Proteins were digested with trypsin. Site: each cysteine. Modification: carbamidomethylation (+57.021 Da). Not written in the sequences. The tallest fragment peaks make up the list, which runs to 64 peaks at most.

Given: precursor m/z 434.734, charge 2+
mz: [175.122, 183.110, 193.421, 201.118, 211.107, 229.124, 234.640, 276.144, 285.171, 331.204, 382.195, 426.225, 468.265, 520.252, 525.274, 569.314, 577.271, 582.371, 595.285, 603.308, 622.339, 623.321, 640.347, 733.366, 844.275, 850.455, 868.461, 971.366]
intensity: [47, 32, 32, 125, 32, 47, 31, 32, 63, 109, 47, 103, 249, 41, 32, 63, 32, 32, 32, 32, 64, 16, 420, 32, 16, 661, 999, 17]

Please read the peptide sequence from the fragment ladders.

The 2+ precursor ion, m/z 434.734, has neutral mass 867.453 Da.

With water plus a proton (19.018) as the starting point, the y ladder from the C-terminus reads:
y1 175.122: +156.104 = R
y(n) 331.204: +156.082 = a gap that may be R, or G + V (this step gives no order)
y(n) 468.265: +137.061 = H
y(n) 569.314: +101.049 = T
y(n) 640.347: +71.033 = A
The gap from the last y ion to the whole peptide (MH+) is 228.11, which corresponds to a gap that may be D + L/I, or E + V (this step gives no order)

The b-ion series, read from the N-terminus, with a start of 1.007 (one proton):
b2 229.124: +228.117 = a gap that may be D + L/I, or E + V (this step gives no order)
b(n) 595.285: +366.161 = a gap, left open
Remainder from the last b ion to MH+ minus water: 255.17 = a gap that may be R + V (this step gives no order)

From b 595.285, y 331.204 and the neutral mass: 57.02 = G
From b 595.285, y 175.122 and the neutral mass: 99.06 = V

Combined: <gap 228.117>ATHGVR. These steps give only the mass of each gap.

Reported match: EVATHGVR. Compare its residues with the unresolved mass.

The gap of 228.117 is EV, calculated 228.111.
Total: 867.456 Da calculated, 867.453 Da from the precursor.

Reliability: almost certain
Explained peaks:
  175.122 y1
  331.204 y3
  468.265 y4
  234.640 y4 2+
  569.314 y5
  285.171 y5 2+
  640.347 y6
  229.124 b2
  595.285 b6
  622.339 y6-H2O
  623.321 y6-NH3
  211.107 b2-H2O
  520.252 b5-H2O
  577.271 b6-H2O
  201.118 a2
  426.225 precursor-NH3 2+
  868.461 precursor